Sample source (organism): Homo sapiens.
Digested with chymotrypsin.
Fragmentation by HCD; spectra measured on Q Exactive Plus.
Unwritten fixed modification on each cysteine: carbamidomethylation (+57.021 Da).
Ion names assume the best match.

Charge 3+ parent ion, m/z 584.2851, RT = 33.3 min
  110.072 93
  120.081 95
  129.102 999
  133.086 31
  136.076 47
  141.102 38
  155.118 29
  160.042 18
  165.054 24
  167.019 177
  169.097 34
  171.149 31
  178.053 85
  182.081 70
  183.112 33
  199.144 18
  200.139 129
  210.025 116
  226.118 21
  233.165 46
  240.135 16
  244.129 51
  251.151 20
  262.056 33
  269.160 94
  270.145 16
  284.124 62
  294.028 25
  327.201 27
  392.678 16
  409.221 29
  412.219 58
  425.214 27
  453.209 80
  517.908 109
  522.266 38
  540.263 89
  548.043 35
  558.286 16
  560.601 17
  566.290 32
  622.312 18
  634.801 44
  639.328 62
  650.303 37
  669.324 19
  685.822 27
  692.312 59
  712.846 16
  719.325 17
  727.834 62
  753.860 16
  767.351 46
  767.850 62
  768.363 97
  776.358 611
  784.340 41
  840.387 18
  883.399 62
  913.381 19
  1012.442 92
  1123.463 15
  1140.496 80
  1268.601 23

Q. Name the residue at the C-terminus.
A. That is tyrosine (Y).

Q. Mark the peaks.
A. 182.081 y1 | 409.221 y3 | 540.263 y4 | 639.328 y5 | 768.363 y6 | 883.399 y7 | 1012.442 y8 | 1140.496 y9 | 1268.601 y10 | 634.801 y10^2 | 692.312 y11^2 | 727.834 y12^2 | 776.358 y13^2 | 517.908 y13^3 | 200.139 b2 | 1123.463 y9-NH3 | 719.325 y12-NH3^2 | 767.351 y13-H2O^2 | 767.850 y13-NH3^2 | 183.112 b2-NH3 | 284.124 int PAN[+0.9840] | 412.219 int KPAN[+0.9840] | 669.324 int PAN[+0.9840]KQE | 136.076 immonium Y

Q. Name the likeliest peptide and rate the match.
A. AKPAN[+0.9840]KQEDEVMRAY
Reliability: 99%